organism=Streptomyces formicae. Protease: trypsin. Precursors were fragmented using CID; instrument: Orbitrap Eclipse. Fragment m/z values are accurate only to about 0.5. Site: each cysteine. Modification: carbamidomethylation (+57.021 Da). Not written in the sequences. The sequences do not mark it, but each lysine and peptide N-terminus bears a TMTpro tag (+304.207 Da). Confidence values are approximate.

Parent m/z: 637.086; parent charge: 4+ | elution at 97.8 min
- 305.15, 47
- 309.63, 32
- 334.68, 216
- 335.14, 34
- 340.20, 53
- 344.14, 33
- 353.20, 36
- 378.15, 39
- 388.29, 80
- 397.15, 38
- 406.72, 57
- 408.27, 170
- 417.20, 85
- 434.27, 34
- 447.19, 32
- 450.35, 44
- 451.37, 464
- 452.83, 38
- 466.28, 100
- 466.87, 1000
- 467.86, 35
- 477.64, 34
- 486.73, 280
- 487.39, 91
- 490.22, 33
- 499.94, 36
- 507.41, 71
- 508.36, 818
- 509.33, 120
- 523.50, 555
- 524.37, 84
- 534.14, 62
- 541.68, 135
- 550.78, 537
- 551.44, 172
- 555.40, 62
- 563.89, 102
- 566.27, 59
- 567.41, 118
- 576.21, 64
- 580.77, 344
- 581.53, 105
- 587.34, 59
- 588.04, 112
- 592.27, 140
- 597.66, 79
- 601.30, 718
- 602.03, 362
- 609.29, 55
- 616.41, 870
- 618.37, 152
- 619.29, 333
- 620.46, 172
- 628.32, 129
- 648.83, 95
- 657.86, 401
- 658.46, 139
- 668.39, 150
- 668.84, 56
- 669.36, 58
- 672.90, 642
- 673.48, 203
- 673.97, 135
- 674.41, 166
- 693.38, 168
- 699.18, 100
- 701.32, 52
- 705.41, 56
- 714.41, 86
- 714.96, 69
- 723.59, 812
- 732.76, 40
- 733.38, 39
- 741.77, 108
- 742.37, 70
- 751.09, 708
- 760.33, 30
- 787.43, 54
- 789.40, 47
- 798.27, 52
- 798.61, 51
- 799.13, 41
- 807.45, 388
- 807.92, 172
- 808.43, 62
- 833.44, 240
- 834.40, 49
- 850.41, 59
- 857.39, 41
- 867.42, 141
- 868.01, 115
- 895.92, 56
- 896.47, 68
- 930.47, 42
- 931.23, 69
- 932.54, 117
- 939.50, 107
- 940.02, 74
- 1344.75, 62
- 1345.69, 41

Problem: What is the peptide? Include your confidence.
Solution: EALSQVLDAITQCGSCGK
Probability correct: 99%
Other possibilities: none close

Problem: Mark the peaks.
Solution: b6^2+ (466.87); b9^2+ (616.41); y2 (508.36); b11^2+ (723.59); y8^2+ (601.30); y11^2+ (751.09); b10^2+ (672.90); b7^2+ (523.50); y7^2+ (550.78); y1 (451.37); y9^2+ (657.86); y12^2+ (807.45); y6^2+ (486.73); b5 (833.44); y3^2+ (334.68); y10^2+ (693.38); b3 (618.37); y3 (668.39); b13^2+ (867.42); y2 iso1 (509.33); b6 (932.54); b15^2+ (939.50); y9-H2O^2+ (648.83); b11-H2O^2+ (714.41); b10 (1344.75); b4 (705.41); b12^2+ (787.43); b5 iso1 (834.40); b10 iso1 (1345.69)

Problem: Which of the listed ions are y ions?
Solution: y1, y2, y3, y6, y7, y8, y9, y10, y11 and y12.

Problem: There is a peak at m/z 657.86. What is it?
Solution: The annotation at m/z 657.86 is y9^2+, which stands for the last 9 residues (ITQCGSCGK), charge 2+.

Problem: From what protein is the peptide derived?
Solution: Kinase protein (KY5_6289, A0A291QIF5), residues 304 to 321.

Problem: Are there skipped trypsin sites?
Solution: None were missed.